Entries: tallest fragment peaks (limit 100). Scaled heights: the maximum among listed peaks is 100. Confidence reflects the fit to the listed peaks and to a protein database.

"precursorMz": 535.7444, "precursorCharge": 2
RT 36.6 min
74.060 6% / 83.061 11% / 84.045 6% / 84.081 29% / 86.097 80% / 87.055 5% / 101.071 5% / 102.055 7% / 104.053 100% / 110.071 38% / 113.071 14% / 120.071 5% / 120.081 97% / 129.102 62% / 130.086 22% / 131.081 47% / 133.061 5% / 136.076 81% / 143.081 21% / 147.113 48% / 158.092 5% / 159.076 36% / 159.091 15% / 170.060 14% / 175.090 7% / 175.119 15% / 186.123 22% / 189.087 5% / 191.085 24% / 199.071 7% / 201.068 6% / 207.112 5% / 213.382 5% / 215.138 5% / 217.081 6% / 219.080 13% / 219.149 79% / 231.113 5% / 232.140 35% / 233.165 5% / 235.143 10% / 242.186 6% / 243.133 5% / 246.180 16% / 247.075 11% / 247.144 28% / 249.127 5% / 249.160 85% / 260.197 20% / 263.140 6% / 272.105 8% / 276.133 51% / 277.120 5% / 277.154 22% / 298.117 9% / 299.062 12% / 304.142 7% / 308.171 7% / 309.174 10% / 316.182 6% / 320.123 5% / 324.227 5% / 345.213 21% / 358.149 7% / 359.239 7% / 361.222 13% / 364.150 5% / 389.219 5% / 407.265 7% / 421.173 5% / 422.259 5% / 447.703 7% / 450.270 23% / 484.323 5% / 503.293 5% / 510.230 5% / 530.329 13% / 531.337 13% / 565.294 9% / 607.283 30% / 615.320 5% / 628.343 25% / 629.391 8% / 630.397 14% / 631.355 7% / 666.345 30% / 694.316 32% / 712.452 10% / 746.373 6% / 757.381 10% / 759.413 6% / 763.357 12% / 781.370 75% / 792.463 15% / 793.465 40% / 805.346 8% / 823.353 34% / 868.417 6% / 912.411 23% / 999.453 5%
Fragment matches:
147.113,y_1 +K
246.180,y_2 +V
450.270,y_4 +GF
565.294,y_5 +D
666.345,y_6 +T
781.370,y_7 +D
912.411,y_8 +M
159.076,b_2 +AS
129.102,y_1-H2O
130.086,y_1-NH3
763.357,y_7-H2O
447.703,y_8-H2O^2
272.105,b_3-H2O
131.081,a_2
320.123,int(DGF)
421.173,int(TDGF)
74.060,Imm-T
84.081,Imm-K-NH3
104.053,Imm-M
120.081,Imm-F
Interpretation: ASMDTDGFVK
Confidence: confident, 99%
Modifications: none
Monoisotopic mass: 1069.4750 Da
Mass error: -0.7 ppm
Matched intensity: 35%
Backbone bonds with an ion: 7 of 9
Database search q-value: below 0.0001
Neutral mass: 1069.474 Da

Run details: This sample is of Maribacter sp. MAR_2009_72 origin. The study asks how particle-associated Maribacter strains degrade laminarin without a canonical polysaccharide utilization locus. Maribacter sp. MAR_2009_72 was grown on limiting casamino acids alone or with added laminarin, glucose or galactose, in triplicate cultures, and whole-cell proteomes were compared. Sample conditions: strain: MAR_2009_72 (DSM 29384); material: cells; medium: HaHa_100V with 0.3 g/L casamino acids; treatment: galactose; dose: 2 g/L; time: harvest at OD600 0.25. The proteins were cleaved with trypsin. The spectra come from Q Exactive HF, and fragmentation was by HCD.